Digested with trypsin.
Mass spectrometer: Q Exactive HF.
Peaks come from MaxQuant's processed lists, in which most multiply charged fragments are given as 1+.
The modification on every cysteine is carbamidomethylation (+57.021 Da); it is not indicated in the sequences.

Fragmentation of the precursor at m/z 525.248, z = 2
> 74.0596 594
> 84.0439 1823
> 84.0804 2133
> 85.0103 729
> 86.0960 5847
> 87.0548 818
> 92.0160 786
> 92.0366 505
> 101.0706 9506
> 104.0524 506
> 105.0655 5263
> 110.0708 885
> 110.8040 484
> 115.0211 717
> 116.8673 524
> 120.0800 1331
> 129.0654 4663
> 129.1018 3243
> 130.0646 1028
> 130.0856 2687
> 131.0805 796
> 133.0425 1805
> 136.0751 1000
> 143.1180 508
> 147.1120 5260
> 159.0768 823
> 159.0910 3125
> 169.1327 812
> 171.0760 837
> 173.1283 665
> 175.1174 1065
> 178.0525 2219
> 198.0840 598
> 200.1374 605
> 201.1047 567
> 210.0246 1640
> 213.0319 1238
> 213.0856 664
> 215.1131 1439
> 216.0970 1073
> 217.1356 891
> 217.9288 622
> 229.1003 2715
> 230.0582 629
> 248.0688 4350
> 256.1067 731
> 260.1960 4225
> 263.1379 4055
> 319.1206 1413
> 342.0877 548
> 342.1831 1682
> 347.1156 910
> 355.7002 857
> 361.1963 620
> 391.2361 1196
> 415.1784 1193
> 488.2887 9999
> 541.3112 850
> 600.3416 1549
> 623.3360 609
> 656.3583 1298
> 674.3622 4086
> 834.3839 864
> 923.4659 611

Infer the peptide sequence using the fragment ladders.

The precursor, m/z 525.248 with charge state 2+, has neutral mass 1048.481 Da.

y ions: C-terminus first, starting mass water plus a proton (19.018):
y1 147.1120: +128.0942 = K
y2 260.1960: +113.0840 = L/I
y3 391.2361: +131.0401 = M
y4 488.2887: +97.0526 = P
y5 674.3622: +186.0735 = W
From: last y ion; to: whole peptide (MH+); difference: 375.13 = a gap of unknown composition

Beginning at a proton (1.007), read the b ions from the N-terminus:
b(n) 129.0654: +128.0581 = a gap that could be Q, or A + G
b(n) 216.0970: +87.0316 = S

Between the cleavages of b 216.0970 and y 674.3622, by the precursor mass: 160.04 = C(+57.02)

Putting the steps together: <gap 128.0581>SCWPMLK. This is not a full sequence. I and L are not distinguished.

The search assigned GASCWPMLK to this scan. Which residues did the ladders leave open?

GA weighs 128.059, for the gap of 128.0581.
Peptide mass: 1048.483 Da (calculated).

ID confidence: secure, 99%
Peak labels: Imm-K-NH3 at 84.0804, Imm-L/I at 86.0960, a2 at 101.0706, Imm-M at 104.0524, b2 at 129.0654, y1-H2O at 129.1018, y1-NH3 at 130.0856, internal-AS-CO at 131.0805, Imm-C(cam) at 133.0425, y1 at 147.1120, internal-AS at 159.0768, Imm-W at 159.0910, b3-H2O at 198.0840, internal-PM-CO at 201.1047, b3 at 216.0970, internal-PM at 229.1003, internal-SC-H2O at 230.0582, internal-SC at 248.0688, y2 at 260.1960, internal-CW-CO at 319.1206, internal-PML at 342.1831, internal-CW at 347.1156, y3 at 391.2361, internal-WPM at 415.1784, y4 at 488.2887, y5 at 674.3622